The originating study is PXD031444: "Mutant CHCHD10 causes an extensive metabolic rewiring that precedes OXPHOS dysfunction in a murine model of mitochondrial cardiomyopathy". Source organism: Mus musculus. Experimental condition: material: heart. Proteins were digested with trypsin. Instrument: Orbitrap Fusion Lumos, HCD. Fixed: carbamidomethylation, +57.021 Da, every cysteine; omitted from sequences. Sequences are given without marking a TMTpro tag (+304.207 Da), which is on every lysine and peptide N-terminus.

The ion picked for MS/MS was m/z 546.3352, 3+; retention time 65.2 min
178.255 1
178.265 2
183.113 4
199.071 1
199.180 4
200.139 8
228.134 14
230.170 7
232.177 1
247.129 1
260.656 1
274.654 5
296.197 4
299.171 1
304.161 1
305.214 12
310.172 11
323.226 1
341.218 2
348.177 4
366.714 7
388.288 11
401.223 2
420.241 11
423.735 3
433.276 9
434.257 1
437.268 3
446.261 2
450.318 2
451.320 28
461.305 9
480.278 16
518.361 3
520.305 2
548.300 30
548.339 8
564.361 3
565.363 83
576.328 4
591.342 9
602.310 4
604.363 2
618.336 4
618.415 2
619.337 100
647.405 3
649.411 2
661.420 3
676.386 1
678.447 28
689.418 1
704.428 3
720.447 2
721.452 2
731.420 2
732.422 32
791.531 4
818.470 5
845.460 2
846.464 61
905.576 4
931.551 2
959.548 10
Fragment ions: 451.320 is y1, 565.363 is y2, 678.447 is y3, 791.531 is y4, 905.576 is y5, 420.241 is b1, 548.300 is b2, 619.337 is b3, 732.422 is b4, 846.464 is b5, 959.548 is b6, 548.339 is y2-NH3, 661.420 is y3-NH3, 602.310 is b3-NH3, 520.305 is a2, 591.342 is a3, 704.428 is a4, 818.470 is a5, 931.551 is a6, 200.139 is int(LN-CO), 228.134 is int(LN), 299.171 is int(ALN), 341.218 is int(LNL), 305.214 is whole tag
Potential peptides:
1) DQALNLLNK (prob. 99%)
Modifications: only the fixed ones | Precursor error: +2.0 ppm | Explained intensity: 76% | Bond coverage: 8 of 8 | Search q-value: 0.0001 | From protein: Protein unc-45 homolog B (Unc45b, Q8CGY6) | Protein positions: 297-305 | Species: Mus musculus | Precursor neutral mass: 1635.984 Da | Order taken from the database: none